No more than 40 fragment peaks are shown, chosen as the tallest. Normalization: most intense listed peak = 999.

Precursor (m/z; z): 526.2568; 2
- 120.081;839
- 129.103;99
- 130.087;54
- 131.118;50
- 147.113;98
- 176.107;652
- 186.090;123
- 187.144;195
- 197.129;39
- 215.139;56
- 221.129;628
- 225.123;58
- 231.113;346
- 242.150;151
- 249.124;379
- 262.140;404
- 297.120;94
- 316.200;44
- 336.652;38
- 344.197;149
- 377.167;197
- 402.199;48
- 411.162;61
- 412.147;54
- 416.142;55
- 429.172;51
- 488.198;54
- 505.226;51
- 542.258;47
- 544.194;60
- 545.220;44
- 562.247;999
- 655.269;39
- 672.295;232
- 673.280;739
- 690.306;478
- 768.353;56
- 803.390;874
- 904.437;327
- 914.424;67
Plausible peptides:
- FTIQGQDDK | 99%
Modifications: none
Monoisotopic mass: 1050.4982 Da
Matched intensity: 86%
Bond coverage: 8 of 8
From protein: E3 ubiquitin-protein ligase E3D (UBE3D, Q7Z6J8)
Protein positions: 270-278
Protein's organism: Homo sapiens
Neutral mass: 1050.499 Da
Order taken from the database: none
Peaks accounted for:
120.081,immonium F
129.103,y(1)-H2O
130.087,y(1)-NH3
147.113,y(1)
186.090,internal QG
187.144,internal TI-CO
197.129,internal TI-H2O
215.139,internal TI
221.129,a(2)
231.113,b(2)-H2O
242.150,internal IQ
249.124,b(2)
262.140,y(2)
336.652,y(6)-H2O++
344.197,b(3)-H2O
377.167,y(3)
402.199,y(7)++
416.142,internal GQDD
429.172,internal QGQD
488.198,y(4)-NH3
505.226,y(4)
545.220,y(5)-NH3
562.247,y(5)
672.295,y(6)-H2O
673.280,y(6)-NH3
690.306,y(6)
803.390,y(7)
904.437,y(8)

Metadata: The sample was taken from Homo sapiens. The peptides come from proteins digested with trypsin. Fragmentation was done with HCD.